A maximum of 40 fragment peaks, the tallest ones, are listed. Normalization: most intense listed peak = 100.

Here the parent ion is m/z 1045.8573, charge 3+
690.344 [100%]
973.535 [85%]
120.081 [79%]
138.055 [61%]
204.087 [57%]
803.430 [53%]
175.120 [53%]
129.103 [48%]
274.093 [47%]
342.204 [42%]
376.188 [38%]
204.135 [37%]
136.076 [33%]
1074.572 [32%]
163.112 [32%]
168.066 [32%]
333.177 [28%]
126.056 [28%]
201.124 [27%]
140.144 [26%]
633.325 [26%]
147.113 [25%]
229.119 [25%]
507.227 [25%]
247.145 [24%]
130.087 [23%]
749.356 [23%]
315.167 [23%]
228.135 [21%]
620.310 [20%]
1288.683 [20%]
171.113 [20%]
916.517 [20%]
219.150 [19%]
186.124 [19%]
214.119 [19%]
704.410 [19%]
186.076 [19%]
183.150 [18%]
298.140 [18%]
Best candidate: VFEMIESQDPTMIGVAVDTVGILGSNVEGK, probability 0.90
Elemental formula: C136H223N33O47S2
Calculated monoisotopic mass: 3134.5516 Da
Precursor error: -0.5 ppm
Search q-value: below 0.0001
Protein match: 26S proteasome non-ATPase regulatory subunit 5 (PSMD5, Q16401)
Location: 300-329
Order not shown by the fragments: V1-F2, S7-V17, D18-V20, S25-V27
Assignments:
m/z 120.08: imm. F
m/z 129.10: y1-H2O
m/z 130.09: y1-NH3
m/z 147.11: y1
m/z 171.11: int(IG)
m/z 186.12: y2-H2O
m/z 201.12: int(TV)
m/z 204.14: y2
m/z 214.12: int(NV)
m/z 219.15: a2
m/z 228.14: int(GVA)
m/z 229.12: int(VE)
m/z 247.15: b2
m/z 315.17: y3-H2O
m/z 333.18: y3
m/z 376.19: b3
m/z 507.23: b4
m/z 620.31: b5
m/z 633.33: y6
m/z 690.34: y7
m/z 749.36: b6
m/z 803.43: y8
m/z 916.52: y9
m/z 973.54: y10
m/z 1288.68: y13

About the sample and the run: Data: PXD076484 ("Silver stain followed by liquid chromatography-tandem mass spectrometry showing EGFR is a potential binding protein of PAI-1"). The sample derives from Homo sapiens. Experimental condition: strain: Panc-1; material: pancreatic ductal adenocarcinoma cells; treatment: pull-down with bait Flag-PAI-1; extract: anti-Flag immunoprecipitate. The digestion used trypsin. Setup: Q Exactive Plus, HCD.